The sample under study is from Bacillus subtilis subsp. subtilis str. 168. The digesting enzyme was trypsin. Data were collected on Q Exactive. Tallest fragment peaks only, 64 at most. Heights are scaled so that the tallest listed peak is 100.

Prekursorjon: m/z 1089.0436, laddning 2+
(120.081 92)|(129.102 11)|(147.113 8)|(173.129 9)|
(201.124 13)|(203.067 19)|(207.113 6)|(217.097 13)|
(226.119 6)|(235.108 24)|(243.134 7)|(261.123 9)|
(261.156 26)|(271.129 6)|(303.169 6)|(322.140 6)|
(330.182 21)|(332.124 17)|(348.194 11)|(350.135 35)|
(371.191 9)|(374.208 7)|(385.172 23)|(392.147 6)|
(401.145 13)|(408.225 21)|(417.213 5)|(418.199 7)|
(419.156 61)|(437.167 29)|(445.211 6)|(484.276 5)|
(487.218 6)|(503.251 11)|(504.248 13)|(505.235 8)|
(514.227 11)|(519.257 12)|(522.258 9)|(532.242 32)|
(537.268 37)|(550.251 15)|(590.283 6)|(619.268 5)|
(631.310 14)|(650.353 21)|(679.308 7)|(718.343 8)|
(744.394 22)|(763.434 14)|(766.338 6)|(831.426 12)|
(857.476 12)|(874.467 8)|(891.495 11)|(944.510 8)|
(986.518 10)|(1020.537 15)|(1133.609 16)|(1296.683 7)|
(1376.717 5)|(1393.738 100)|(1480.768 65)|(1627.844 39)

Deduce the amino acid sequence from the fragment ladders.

The precursor has m/z 1089.0436 and charge 2+, which gives a neutral mass of 2176.073 Da.

y series from the C-terminal end, starting value H2O + H+ (19.018):
y1 147.113: +128.095 = K
y2 261.156: +114.043 = N
y3 408.225: +147.069 = F
y4 537.268: +129.043 = E
y5 650.353: +113.085 = L/I
y6 763.434: +113.081 = L/I
y7 891.495: +128.061 = Q
y8 1020.537: +129.042 = E
y10 1296.683: +276.146 = a gap, perhaps L/I + Y
y11 1393.738: +97.055 = P
y12 1480.768: +87.030 = S
y13 1627.844: +147.076 = F
Taking the last y ion from MH+ leaves 549.24 = residues not identified by this step

The b series goes from the N-terminus, and its starting value is a proton (1.007):
b2 203.067: +202.060 = a gap, perhaps A + M, or C + V, or D + S
b3 350.135: +147.068 = F
b4 437.167: +87.032 = S
b5 550.251: +113.084 = L/I

The steps fix [202.060]FSLFSP[276.146]EQLLEFNK, where a mass stands for residues that they leave open. Any L could be I.

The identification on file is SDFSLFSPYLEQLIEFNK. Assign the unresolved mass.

202.060: SD, 202.059 by calculation
276.146: YL, 276.147 by calculation
Calculated mass 2176.073 Da; observed 2176.073 Da.

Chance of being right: 99%
Annotated peaks: 120.081 [imm(F)] | 129.102 [y1-H2O] | 147.113 [y1] | 173.129 [int SL-CO] | 201.124 [int SL] | 203.067 [b2] | 207.113 [int FS-CO] | 217.097 [int FS-H2O] | 235.108 [int FS] | 243.134 [int LE] | 261.123 [int PY] | 261.156 [y2] | 322.140 [a3] | 330.182 [int FSL-H2O] | 332.124 [b3-H2O] | 348.194 [int FSL] | 350.135 [b3] | 371.191 [int LEQ] | 374.208 [int PYL] | 408.225 [y3] | 419.156 [b4-H2O] | 437.167 [b4] | 484.276 [int LEQL] | 503.251 [int PYLE] | 504.248 [int IEFN] | 519.257 [y4-H2O] | 522.258 [a5] | 532.242 [b5-H2O] | 537.268 [y4] | 550.251 [b5] | 631.310 [int PYLEQ] | 650.353 [y5] | 679.308 [b6-H2O] | 744.394 [int PYLEQL] | 763.434 [y6] | 766.338 [b7-H2O] | 874.467 [y7-NH3] | 891.495 [y7] | 1020.537 [y8] | 1296.683 [y10] | 1376.717 [y11-NH3] | 1393.738 [y11] | 1480.768 [y12] | 1627.844 [y13]